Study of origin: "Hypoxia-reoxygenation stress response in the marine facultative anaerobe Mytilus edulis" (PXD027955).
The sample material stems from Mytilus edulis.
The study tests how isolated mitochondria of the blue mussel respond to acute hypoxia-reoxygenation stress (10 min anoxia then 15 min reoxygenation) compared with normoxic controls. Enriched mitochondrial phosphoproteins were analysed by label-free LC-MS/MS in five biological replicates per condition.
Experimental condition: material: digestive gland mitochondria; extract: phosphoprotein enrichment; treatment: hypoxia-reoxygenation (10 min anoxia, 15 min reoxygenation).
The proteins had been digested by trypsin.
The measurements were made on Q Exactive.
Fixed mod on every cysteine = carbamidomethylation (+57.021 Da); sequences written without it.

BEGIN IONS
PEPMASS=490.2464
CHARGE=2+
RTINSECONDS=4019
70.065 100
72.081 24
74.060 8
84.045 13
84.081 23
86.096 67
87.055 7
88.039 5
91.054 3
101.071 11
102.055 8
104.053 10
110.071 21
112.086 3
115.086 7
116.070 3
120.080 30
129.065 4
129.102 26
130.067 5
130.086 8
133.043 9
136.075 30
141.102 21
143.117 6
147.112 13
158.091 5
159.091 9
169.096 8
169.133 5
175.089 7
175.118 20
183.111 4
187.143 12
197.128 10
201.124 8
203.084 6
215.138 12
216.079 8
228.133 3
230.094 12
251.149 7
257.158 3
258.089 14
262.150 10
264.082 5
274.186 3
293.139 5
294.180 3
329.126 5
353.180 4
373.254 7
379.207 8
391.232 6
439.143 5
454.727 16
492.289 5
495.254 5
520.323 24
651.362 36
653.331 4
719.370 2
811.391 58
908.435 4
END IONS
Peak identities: {"175.12": "y1", "274.19": "y2", "373.25": "y3", "520.32": "y4", "651.36": "y5", "811.39": "y6", "454.73": "y7^2", "169.10": "b2", "329.13": "b3", "158.09": "y1-NH3", "257.16": "y2-NH3", "141.10": "a2", "230.09": "int(PC-CO)", "258.09": "int(PC)", "439.14": "int(CMF)", "70.07": "imm(P)", "72.08": "imm(V)", "104.05": "imm(M)", "112.09": "imm(R-NH3)", "120.08": "imm(F)", "133.04": "imm(C(cam))"}
First choice: APCMFVVR
Confidence in the match: 0.99
Modifications: only the fixed ones
Chemical formula: C43H70N12O10S2
Theoretical neutral mass: 978.4779 Da
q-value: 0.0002
Protein: Small ribosomal subunit protein eS1 (MEDL_26476, A0A8S3S1Z5)
Protein's organism: Mytilus edulis
Order not shown by the fragments: none